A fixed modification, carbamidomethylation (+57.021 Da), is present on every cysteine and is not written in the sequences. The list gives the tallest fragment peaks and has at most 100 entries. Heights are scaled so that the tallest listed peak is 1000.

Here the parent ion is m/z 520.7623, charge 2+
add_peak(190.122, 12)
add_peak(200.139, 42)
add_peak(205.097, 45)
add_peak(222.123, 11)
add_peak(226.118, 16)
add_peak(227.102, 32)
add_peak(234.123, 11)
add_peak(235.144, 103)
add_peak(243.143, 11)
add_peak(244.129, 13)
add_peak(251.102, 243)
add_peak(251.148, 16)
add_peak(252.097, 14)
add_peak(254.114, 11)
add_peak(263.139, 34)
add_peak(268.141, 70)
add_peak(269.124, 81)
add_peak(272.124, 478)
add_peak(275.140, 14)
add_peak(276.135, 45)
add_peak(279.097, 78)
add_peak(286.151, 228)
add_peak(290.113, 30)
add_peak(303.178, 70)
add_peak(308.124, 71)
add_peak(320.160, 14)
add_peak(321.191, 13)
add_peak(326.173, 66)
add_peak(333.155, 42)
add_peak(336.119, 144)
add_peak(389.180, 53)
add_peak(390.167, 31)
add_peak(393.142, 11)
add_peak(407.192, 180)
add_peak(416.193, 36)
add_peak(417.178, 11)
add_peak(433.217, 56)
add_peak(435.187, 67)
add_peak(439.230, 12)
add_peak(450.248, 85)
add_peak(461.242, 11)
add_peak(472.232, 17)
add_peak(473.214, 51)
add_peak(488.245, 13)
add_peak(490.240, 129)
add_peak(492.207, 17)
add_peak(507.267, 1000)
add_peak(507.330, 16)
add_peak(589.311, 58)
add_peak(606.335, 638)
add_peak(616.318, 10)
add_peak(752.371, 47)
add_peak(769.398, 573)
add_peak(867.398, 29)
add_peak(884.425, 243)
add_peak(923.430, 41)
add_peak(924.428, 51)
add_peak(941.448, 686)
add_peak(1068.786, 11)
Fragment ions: 303.178 (y2 +QR), 450.248 (y3 +F), 507.267 (y4 +G), 606.335 (y5 +V), 769.398 (y6 +Y), 884.425 (y7 +D), 941.448 (y8 +G), 272.124 (b3 +VGD), 435.187 (b4 +Y), 286.151 (y2-NH3), 433.217 (y3-NH3), 490.240 (y4-NH3), 589.311 (y5-NH3), 752.371 (y6-NH3), 867.398 (y7-NH3), 923.430 (y8-H2O), 924.428 (y8-NH3), 254.114 (b3-H2O), 417.178 (b4-H2O), 244.129 (a3), 407.192 (a4), 205.097 (internal GF), 235.144 (internal YV-CO), 251.102 (internal DY-CO), 263.139 (internal YV), 276.135 (internal FQ), 279.097 (internal DY), 320.160 (internal YVG), 333.155 (internal GFQ), 336.119 (internal GDY)
Candidate: VGDYVGFQR
Confidence in the match: 0.99
Other candidates: nothing close
Chemical formula: C47H69N13O14
Monoisotopic mass: 1039.5087 Da
Mass error: +1.3 ppm
Explained intensity: 87%
Backbone bonds with an ion: 7 of 8
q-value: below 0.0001
Protein: Flagellar attachment zone protein 1 conserved domain-containing protein (LMXM_26_1960, E9AYH6)
Position in protein: 36-44
Organism: Leishmania mexicana
Measured neutral mass: 1039.510 Da
Order not fixed by the main ion series: Q8-R9

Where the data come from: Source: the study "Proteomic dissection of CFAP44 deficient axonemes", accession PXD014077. The sample is from Leishmania mexicana MHOM/GT/2001/U1103. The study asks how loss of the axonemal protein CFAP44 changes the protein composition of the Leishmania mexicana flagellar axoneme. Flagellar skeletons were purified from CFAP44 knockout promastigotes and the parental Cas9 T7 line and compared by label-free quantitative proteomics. Sample details: strain: MHOM/GT/2001/U1103 Cas9 T7; material: flagellar skeletons (axonemes) of promastigotes; genotype: parental (Cas9 T7); extract: detergent- and salt-insoluble flagellar skeleton fraction. Proteolysis was carried out with trypsin. Run on Q Exactive, fragmented with HCD.